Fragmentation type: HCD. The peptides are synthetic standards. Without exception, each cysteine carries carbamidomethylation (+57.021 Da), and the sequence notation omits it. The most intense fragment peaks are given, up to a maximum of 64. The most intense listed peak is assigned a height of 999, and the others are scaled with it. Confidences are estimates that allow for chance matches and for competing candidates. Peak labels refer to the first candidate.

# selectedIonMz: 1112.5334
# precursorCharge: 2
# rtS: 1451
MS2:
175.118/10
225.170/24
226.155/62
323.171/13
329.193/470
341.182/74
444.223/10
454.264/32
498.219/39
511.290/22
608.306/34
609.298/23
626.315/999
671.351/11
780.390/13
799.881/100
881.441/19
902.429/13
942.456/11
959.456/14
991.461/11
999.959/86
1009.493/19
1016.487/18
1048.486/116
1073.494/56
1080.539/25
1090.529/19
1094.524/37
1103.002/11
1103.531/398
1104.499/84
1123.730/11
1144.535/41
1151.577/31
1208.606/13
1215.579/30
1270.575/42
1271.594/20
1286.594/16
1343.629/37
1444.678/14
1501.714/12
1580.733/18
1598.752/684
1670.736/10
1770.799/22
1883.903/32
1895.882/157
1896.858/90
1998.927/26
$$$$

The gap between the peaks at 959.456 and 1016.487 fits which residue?
Peak-to-peak difference 57.031; matches glycine (G), residue mass 57.021.

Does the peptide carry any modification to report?
Modifications to report: none.

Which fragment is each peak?
b(6)	626.315
y(20)	1598.752
y(3)	329.193
precursor-H2O++	1103.531
b(23)	1895.882
y(25)++	1048.486
y(20)++	799.881
y(24)++	999.959
b(3)	341.182
b(2)	226.155
y(13)	1073.494
y(14)	1144.535
int(PDLGD)	498.219
y(17)	1343.629
b(6)-H2O	608.306
b(4)	454.264
y(23)	1883.903
b(13)	1151.577
y(15)	1215.579
y(24)	1998.927
b(12)	1080.539
b(6)-NH3	609.298
y(22)	1770.799
b(5)	511.290
b(9)	881.441
b(11)	1009.493
y(12)	1016.487
y(20)-H2O	1580.733
y(16)	1286.594
y(18)	1444.678
y(11)	959.456
b(8)	780.390
b(3)-H2O	323.171
b(14)	1208.606
y(10)	902.429
y(19)	1501.714
y(7)	671.351
y(24)-NH3++	991.461
y(23)++	942.456
y(4)	444.223
y(1)	175.118

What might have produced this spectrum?
KPDLGDPGTGAAAGGGGSSGGLDGPR
Est. probability: 0.99
Could also be: -

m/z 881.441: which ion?
The m/z 881.441 peak is b(9), meaning the first 9 residues (KPDLGDPGT), charge 1+.

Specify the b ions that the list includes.
b2, b3, b4, b5, b6, b8, b9, b11, b12, b13, b14 and b23.

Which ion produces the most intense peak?
The signal at m/z 626.315 corresponds to b(6), namely the first 6 residues (KPDLGD), charge 1+.